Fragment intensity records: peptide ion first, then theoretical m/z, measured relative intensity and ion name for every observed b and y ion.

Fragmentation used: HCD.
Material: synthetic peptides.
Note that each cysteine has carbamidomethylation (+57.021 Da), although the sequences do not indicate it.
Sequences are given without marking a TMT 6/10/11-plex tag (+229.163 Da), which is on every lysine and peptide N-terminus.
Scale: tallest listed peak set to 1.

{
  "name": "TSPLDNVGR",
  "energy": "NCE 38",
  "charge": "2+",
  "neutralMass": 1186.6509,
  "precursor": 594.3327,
  "msms": [[175.12,0.30,"y1"],[232.14,0.07,"y2"],[331.22,0.27,"b1"],[385.71,0.01,"y7^2"],[418.25,0.33,"b2"],[445.25,1.00,"y4"],[560.28,0.07,"y5"],[628.39,0.14,"b4"],[673.36,0.02,"y6"],[743.41,0.65,"b5"],[770.42,0.26,"y7"],[857.45,0.52,"y8"],[956.53,0.06,"b7"],[1013.55,0.10,"b8"]]
}

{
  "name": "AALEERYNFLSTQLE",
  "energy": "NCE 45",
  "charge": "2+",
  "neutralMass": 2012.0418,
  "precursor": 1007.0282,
  "msms": [[148.06,0.26,"y1"],[261.14,0.10,"y2"],[301.21,0.96,"b1"],[372.24,1.00,"b2"],[485.33,0.62,"b3"],[531.79,0.01,"b7^2"],[588.81,0.10,"b8^2"],[614.37,0.62,"b4"],[662.35,0.05,"b9^2"],[700.35,0.01,"y11^2"],[718.89,0.04,"b10^2"],[743.41,0.26,"b5"],[762.41,0.03,"b11^2"],[899.51,0.03,"b6"],[1062.58,0.01,"b7"],[1176.62,0.02,"b8"],[1270.64,0.02,"y10"],[1323.69,0.02,"b9"]]
}

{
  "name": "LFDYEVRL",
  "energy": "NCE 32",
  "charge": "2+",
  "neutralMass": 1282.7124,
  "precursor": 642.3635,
  "msms": [[132.10,0.02,"y1"],[288.20,0.04,"y2"],[343.25,0.26,"b1"],[387.27,1.00,"y3"],[490.32,0.07,"b2"],[516.31,0.03,"y4"],[576.82,0.31,"b7^2"],[605.35,0.98,"b3"],[679.38,0.71,"y5"],[768.41,0.15,"b4"],[794.40,0.05,"y6"],[897.46,0.67,"b5"],[941.47,0.17,"y7"],[996.52,0.10,"b6"]]
}

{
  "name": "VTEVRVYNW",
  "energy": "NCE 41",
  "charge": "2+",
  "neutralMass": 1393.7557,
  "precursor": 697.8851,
  "msms": [[205.10,0.07,"y1"],[319.14,0.07,"y2"],[329.24,0.34,"b1"],[407.75,0.23,"b5^2"],[430.29,0.25,"b2"],[457.29,0.04,"b6^2"],[538.82,0.05,"b7^2"],[559.33,1.00,"b3"],[595.84,0.04,"b8^2"],[658.40,0.31,"b4"],[737.37,0.05,"y5"],[836.44,0.31,"y6"],[1066.53,0.13,"y8"]]
}

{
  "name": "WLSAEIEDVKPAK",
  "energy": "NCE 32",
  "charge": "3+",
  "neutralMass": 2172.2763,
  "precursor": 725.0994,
  "msms": [[376.28,0.09,"y1"],[416.25,0.17,"b1"],[447.31,0.01,"y2"],[451.32,0.14,"y4^2"],[500.85,1.00,"y5^2"],[529.33,0.13,"b2"],[544.37,0.52,"y3"],[558.36,0.14,"y6^2"],[616.37,0.06,"b3"],[622.88,0.04,"y7^2"],[679.43,0.13,"y8^2"],[687.40,0.05,"b4"],[743.95,0.05,"y9^2"],[779.47,0.08,"y10^2"],[815.47,0.54,"b10^2"],[816.45,0.17,"b5"],[822.98,0.22,"y11^2"],[879.52,0.27,"y12^2"],[899.51,0.03,"b12^2"],[901.62,0.06,"y4"],[929.53,0.06,"b6"],[1058.57,0.07,"b7"],[1115.72,0.02,"y6"],[1173.60,0.38,"b8"],[1244.76,0.03,"y7"],[1272.67,0.04,"b9"]]
}

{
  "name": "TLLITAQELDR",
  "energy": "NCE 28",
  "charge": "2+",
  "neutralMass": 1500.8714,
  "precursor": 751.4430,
  "msms": [[175.12,1.00,"y1"],[290.15,0.03,"y2"],[331.22,0.41,"b1"],[403.23,0.22,"y3"],[444.30,0.36,"b2"],[532.27,0.03,"y4"],[557.39,0.39,"b3"],[660.33,0.04,"y5"],[670.47,0.31,"b4"],[731.37,0.09,"y6"],[771.52,0.15,"b5"],[832.42,0.19,"y7"],[842.55,0.08,"b6"],[945.50,0.15,"y8"],[970.61,0.05,"b7"],[1058.58,0.11,"y9"],[1099.66,0.08,"b8"],[1171.67,0.09,"y10"],[1212.74,0.01,"b9"],[1327.77,0.12,"b10"]]
}

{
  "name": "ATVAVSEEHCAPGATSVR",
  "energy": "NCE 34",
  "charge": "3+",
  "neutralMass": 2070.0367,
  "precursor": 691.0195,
  "msms": [[175.12,0.14,"y1"],[301.21,0.05,"b1"],[402.26,0.05,"b2"],[462.27,0.04,"y4"],[501.32,0.14,"b3"],[528.26,0.24,"y10^2"],[572.36,0.28,"b4"],[577.31,0.38,"b9^2"],[590.33,0.07,"y6"],[592.78,0.04,"y11^2"],[657.32,0.36,"b10^2"],[671.43,0.26,"b5"],[687.38,1.00,"y7"],[692.84,0.26,"b11^2"],[758.42,0.55,"y8"],[805.40,0.04,"b14^2"],[887.50,0.22,"b7"],[918.45,0.65,"y9"],[1016.55,0.49,"b8"],[1055.51,0.13,"y10"],[1184.55,0.04,"y11"]]
}

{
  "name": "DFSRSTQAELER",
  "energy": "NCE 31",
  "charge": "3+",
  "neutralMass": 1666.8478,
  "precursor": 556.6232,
  "msms": [[175.12,0.69,"y1"],[345.20,0.23,"b1"],[368.20,0.23,"b4^2"],[417.25,0.23,"y3"],[492.27,0.08,"b2"],[526.27,0.08,"b7^2"],[546.29,0.15,"y4"],[561.79,0.15,"b8^2"],[579.30,0.08,"b3"],[617.33,0.23,"y5"],[626.31,0.77,"b9^2"],[662.34,0.46,"y11^2"],[682.85,0.38,"b10^2"],[745.38,0.15,"y6"],[747.38,1.00,"b11^2"],[846.43,0.08,"y7"],[933.46,0.15,"y8"]]
}

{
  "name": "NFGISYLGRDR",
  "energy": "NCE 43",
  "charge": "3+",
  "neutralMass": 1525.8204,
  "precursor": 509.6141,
  "msms": [[175.12,0.96,"y1"],[223.63,0.02,"y3^2"],[252.14,0.05,"y4^2"],[290.15,0.13,"y2"],[308.68,0.10,"y5^2"],[344.21,0.69,"b1"],[390.21,0.06,"y6^2"],[433.73,0.12,"y7^2"],[446.25,0.01,"y3"],[490.27,0.05,"y8^2"],[491.28,0.38,"b2"],[503.27,0.05,"y4"],[518.78,0.06,"y9^2"],[548.30,1.00,"b3"],[592.31,0.08,"y10^2"],[616.35,0.05,"y5"],[661.39,0.24,"b4"],[676.86,0.06,"b10^2"],[748.42,0.20,"b5"],[779.42,0.02,"y6"],[866.45,0.04,"y7"],[911.48,0.03,"b6"]]
}

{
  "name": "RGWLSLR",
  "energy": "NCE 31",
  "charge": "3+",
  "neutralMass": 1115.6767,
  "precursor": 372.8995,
  "msms": [[175.12,0.68,"y1"],[188.12,0.03,"y3^2"],[193.64,0.15,"b1^2"],[222.15,0.10,"b2^2"],[244.66,0.03,"y4^2"],[288.20,0.15,"y2"],[315.19,0.05,"b3^2"],[371.73,0.15,"b4^2"],[375.24,1.00,"y3"],[386.27,0.02,"b1"],[415.25,0.59,"b5^2"],[443.29,0.04,"b2"],[471.79,0.19,"b6^2"],[488.32,0.45,"y4"],[629.37,0.03,"b3"],[674.40,0.10,"y5"],[731.42,0.13,"y6"],[742.46,0.02,"b4"],[829.49,0.08,"b5"]]
}

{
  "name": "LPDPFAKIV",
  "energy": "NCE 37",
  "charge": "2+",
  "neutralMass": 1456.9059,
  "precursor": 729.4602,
  "msms": [[231.17,0.05,"y2"],[343.25,1.00,"b1"],[440.31,0.02,"b2"],[452.30,0.05,"y6^2"],[555.33,0.71,"b3"],[558.34,0.02,"y8^2"],[588.43,0.12,"y3"],[614.38,0.13,"b7^2"],[659.47,0.11,"y4"],[670.92,0.07,"b8^2"],[799.46,0.02,"b5"],[806.53,0.03,"y5"],[870.49,0.02,"b6"],[903.59,0.61,"y6"],[1018.61,0.03,"y7"],[1115.67,0.34,"y8"]]
}

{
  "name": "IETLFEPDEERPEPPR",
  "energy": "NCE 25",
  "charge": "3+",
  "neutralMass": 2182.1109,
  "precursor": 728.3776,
  "msms": [[175.12,0.05,"y1"],[343.25,0.07,"b1"],[369.22,0.54,"y3"],[376.21,0.12,"y6^2"],[440.74,0.24,"y7^2"],[472.30,0.05,"b2"],[505.26,0.34,"y8^2"],[573.34,0.03,"b3"],[595.32,0.07,"y5"],[611.30,0.56,"y10^2"],[686.43,0.09,"b4"],[749.35,0.04,"y12^2"],[794.91,0.09,"b11^2"],[805.89,0.03,"y13^2"],[833.50,0.05,"b5"],[856.42,0.06,"y14^2"],[907.95,1.00,"b13^2"],[920.94,0.12,"y15^2"],[962.54,0.33,"b6"],[1005.01,0.05,"b15^2"],[1174.62,0.14,"b8"],[1303.66,0.08,"b9"],[1432.70,0.04,"b10"]]
}

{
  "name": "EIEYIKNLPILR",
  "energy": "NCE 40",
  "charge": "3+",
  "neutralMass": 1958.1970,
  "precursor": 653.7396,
  "msms": [[175.12,0.92,"y1"],[288.20,0.09,"y2"],[359.21,0.51,"b1"],[401.29,0.03,"y3"],[472.30,0.30,"b2"],[498.34,0.38,"y4"],[541.87,0.07,"y7^2"],[598.41,0.06,"y8^2"],[601.34,0.53,"b3"],[611.42,0.13,"y5"],[617.88,0.41,"b6^2"],[674.90,1.00,"b7^2"],[679.94,0.19,"y9^2"],[725.47,0.17,"y6"],[731.44,0.63,"b8^2"],[744.46,0.16,"y10^2"],[764.40,0.45,"b4"],[779.97,0.08,"b9^2"],[801.00,0.23,"y11^2"],[836.51,0.14,"b10^2"],[877.49,0.23,"b5"],[893.05,0.19,"b11^2"],[1082.72,0.10,"y7"],[1195.81,0.05,"y8"],[1348.79,0.01,"b7"],[1358.87,0.05,"y9"],[1487.91,0.04,"y10"]]
}

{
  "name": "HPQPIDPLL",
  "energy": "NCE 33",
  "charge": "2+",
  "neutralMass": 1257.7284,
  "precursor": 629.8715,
  "msms": [[132.10,0.01,"y1"],[245.19,0.12,"y2"],[342.24,0.50,"y3"],[345.20,0.14,"b4^2"],[367.23,0.62,"b1"],[401.74,0.10,"b5^2"],[457.27,0.14,"y4"],[459.26,1.00,"b6^2"],[464.28,0.03,"b2"],[507.78,0.36,"b7^2"],[592.34,0.76,"b3"],[667.40,0.08,"y6"],[689.39,0.02,"b4"],[802.48,0.24,"b5"],[892.51,0.02,"y8"],[917.50,0.66,"b6"],[1014.56,0.01,"b7"],[1127.64,0.02,"b8"]]
}